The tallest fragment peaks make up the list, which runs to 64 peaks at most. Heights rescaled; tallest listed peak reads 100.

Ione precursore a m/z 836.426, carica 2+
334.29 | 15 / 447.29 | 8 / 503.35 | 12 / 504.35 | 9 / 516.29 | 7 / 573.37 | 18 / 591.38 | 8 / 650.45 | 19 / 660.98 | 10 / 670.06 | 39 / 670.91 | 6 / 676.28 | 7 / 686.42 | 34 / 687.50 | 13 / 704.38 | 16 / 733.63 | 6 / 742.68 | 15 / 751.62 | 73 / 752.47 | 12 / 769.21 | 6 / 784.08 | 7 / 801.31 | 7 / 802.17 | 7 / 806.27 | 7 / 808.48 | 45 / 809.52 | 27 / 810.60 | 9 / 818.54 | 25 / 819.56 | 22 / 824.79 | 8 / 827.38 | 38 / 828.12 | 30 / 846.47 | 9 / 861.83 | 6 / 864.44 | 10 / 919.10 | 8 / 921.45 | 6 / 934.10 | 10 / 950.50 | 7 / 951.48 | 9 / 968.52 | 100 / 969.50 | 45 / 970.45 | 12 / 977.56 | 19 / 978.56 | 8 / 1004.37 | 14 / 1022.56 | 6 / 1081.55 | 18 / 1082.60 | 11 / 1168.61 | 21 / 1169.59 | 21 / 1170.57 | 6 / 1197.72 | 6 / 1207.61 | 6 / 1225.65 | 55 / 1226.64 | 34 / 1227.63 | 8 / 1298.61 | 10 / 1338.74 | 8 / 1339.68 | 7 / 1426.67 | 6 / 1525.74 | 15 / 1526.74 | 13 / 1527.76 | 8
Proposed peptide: AVYIGSIC(cam)GTFQ(deam)QVK
Conf.: moderate
Close rivals: AVYIGSIC(cam)GTFQQ(deam)VK (very low)
The fragments leave the site open.
Protein: Guanylate cyclase (A0A8W8KCE0) | Species: Magallana gigas
Peak assignments (top candidate): y8+ 968.52 | y13++ or y6+ 751.62 | y11+ 1225.65 | y8+ isotope 969.50 | y7+ 808.48 | y12++ 670.06 | parent-H2O++ 827.38 | y11+ isotope 1226.64 | b7-H2O+ 686.42 | y7+ isotope 809.52 | y10+ 1168.61 | y5+ 650.45 | y9+ 1081.55 | b6-H2O+ 573.37 | b7+ 704.38 | b3+ 334.29 | b14+ 1525.74 | b7-H2O+ isotope 687.50 | b14+ isotope 1526.74 | y4+ 503.35 | y9+ isotope 1082.60 | b8+ 864.44 | y12-H2O++ 660.98 | b12+ 1298.61 | b5+ 504.35 | b8-H2O+ 846.47 | y8-NH3+ 951.48 | b6+ 591.38 | y12+ 1338.74 | b4+ 447.29 | y8-H2O+ 950.50 | y12+ isotope 1339.68 | b10+ 1022.56 | b13+ 1426.67 | y11-H2O+ 1207.61 | b9+ 921.45

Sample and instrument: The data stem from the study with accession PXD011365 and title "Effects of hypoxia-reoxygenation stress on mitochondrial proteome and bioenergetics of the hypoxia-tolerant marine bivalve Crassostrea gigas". The sample was prepared from Magallana gigas. The sample: material: gill mitochondria; extract: phosphoprotein-enriched mitochondrial proteins. The proteins were cleaved with trypsin. Fragment tolerance: 0.5 m/z.